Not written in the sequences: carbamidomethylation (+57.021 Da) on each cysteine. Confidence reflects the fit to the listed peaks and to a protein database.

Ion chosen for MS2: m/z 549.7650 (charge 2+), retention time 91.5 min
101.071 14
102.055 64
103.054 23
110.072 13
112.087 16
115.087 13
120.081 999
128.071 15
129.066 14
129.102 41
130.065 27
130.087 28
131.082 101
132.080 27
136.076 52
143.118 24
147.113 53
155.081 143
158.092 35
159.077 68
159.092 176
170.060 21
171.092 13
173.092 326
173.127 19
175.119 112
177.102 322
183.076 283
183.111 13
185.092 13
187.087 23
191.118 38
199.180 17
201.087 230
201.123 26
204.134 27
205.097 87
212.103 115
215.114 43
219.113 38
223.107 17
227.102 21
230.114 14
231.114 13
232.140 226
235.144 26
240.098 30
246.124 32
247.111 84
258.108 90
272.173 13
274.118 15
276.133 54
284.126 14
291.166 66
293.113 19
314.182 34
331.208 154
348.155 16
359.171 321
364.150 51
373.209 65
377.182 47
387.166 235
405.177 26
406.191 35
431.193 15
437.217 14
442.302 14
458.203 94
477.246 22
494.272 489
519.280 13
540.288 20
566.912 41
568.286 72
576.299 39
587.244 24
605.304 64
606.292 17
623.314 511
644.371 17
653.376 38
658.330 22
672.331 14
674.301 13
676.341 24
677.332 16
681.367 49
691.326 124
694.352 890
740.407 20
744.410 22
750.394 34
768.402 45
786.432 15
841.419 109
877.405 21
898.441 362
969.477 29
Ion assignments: y1 +R 175.119; y2 +G 232.140; y3 +V 331.208; y4 +Y 494.272; y5 +E 623.314; y6 +A 694.352; y7 +F 841.419; y8 +G 898.441; y9 +A 969.477; b2 +EA 201.087; b3 +G 258.108; b4 +F 405.177; y1-NH3 158.092; y2-NH3 215.114; y3-NH3 314.182; y4-NH3 477.246; y5-H2O 605.304; y5-NH3 606.292; y6-H2O 676.341; y6-NH3 677.332; b2-H2O 183.076; b3-H2O 240.098; b4-H2O 387.166; b5-H2O 458.203; b6-H2O 587.244; a1 102.055; a2 173.092; a3 230.114; a4 377.182; int AG-CO 101.071; int AG 129.066; int GF-CO 177.102; int FA-CO 191.118; int GF 205.097; int FA 219.113; int AGF 276.133; int EY 293.113; int FAE 348.155; int AEY 364.150; imm(R-NH3) 112.087; imm(F) 120.081; imm(Y) 136.076
Best candidate: EAGFAEYVGR
Reliability: 99%
Share of listed intensity explained: 72% | Order taken from the database: none

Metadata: Origin (species): Homo sapiens. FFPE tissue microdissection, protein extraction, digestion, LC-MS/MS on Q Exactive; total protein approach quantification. Experimental condition: material: colorectal tissue, microdissected cells (FFPE); clinical group: normal mucosa. Fragment ions were generated by HCD.